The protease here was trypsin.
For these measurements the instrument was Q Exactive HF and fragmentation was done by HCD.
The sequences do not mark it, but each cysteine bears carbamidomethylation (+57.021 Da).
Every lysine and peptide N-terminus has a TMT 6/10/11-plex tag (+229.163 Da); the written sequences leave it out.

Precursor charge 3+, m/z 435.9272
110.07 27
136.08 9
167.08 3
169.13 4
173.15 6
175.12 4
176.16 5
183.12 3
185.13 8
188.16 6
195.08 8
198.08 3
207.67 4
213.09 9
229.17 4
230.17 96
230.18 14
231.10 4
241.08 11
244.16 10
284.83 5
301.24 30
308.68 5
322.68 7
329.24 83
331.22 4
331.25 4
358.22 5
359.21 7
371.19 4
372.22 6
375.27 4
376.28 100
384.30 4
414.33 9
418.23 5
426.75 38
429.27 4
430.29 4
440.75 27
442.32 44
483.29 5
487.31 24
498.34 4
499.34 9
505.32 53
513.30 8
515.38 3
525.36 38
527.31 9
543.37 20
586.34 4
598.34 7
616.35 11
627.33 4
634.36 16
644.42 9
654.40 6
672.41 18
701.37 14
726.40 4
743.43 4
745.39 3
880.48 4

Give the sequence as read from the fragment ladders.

The neutral mass of the precursor (m/z 435.9272, 3+) is 1304.760 Da.

From a start of water plus a proton (19.018), the y ions read from the C-terminal end:
y1 376.28: +357.26 = K(+229.16)
y2 505.32: +129.04 = E
y3 634.36: +129.04 = E
From the last y ion up to MH+: 671.41 = a stretch of undetermined residues

b series, read from the N-terminus, beginning at a proton (1.007):
b1 329.24: +328.23 = V with the terminal +229.16
b2 442.32: +113.08 = L/I
b3 543.37: +101.05 = T
b4 672.41: +129.04 = E
Mass difference, last b ion to MH+ minus H2O: 615.35 = a stretch of undetermined residues

VITEEEK, calculated mass 1304.759 Da, is the peptide that was matched. The steps do not tell L from I, so the letters chosen there are not shown by the ladders.

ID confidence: 90%
Also possible: VLTEEEK (prob. 10%)
What each peak is (first sequence): 213.09 is int. TE-H2O, 230.17 is cleaved tag, 231.10 is int. TE, 244.16 is y2-H2O²⁺, 301.24 is a1, 329.24 is b1, 376.28 is y1, 414.33 is a2, 442.32 is b2, 487.31 is y2-H2O, 505.32 is y2, 515.38 is a3, 525.36 is b3-H2O, 543.37 is b3, 616.35 is y3-H2O, 634.36 is y3, 644.42 is a4, 654.40 is b4-H2O, 672.41 is b4, 745.39 is y4-H2O